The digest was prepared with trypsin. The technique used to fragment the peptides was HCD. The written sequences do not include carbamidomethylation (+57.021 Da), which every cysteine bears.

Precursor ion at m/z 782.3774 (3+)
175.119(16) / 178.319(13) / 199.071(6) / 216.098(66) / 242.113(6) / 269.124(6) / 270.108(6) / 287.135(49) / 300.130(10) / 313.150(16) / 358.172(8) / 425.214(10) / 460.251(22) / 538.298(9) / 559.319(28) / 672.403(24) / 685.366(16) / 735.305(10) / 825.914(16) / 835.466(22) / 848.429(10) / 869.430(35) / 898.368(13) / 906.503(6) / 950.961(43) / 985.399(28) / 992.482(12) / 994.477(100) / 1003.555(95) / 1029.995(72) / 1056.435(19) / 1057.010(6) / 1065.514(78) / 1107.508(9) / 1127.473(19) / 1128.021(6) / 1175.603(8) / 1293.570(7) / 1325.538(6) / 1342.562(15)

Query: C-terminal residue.
Arginine, symbol R.

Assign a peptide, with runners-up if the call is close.
TNAASYSGFRDGDPAYIVGLDR (secure, 99%)

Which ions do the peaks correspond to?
{"y1": 175.12, "b2-NH3": 199.07, "b2": 216.10, "b3-H2O": 269.12, "b3-NH3": 270.11, "b3": 287.14, "b4": 358.17, "y4": 460.25, "y5": 559.32, "y6": 672.40, "y15++": 825.91, "y7": 835.47, "y16++": 869.43, "y8": 906.50, "y17++": 950.96, "y18++": 994.48, "y9": 1003.56, "y19++": 1030.00, "y20-NH3++": 1057.01, "y20++": 1065.51, "y11": 1175.60, "b13-NH3": 1325.54, "b13": 1342.56}

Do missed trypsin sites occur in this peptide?
1, on the C-terminal side of R10.

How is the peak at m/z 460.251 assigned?
The signal at m/z 460.251 corresponds to y4, namely the last 4 residues (GLDR), charge 1+.

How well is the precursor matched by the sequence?
Theoretical m/z = 782.3767, thus error = +0.8 ppm.

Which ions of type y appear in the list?
y1, y4, y5, y6, y7, y8, y9, y11, y15, y16, y17, y18, y19 and y20.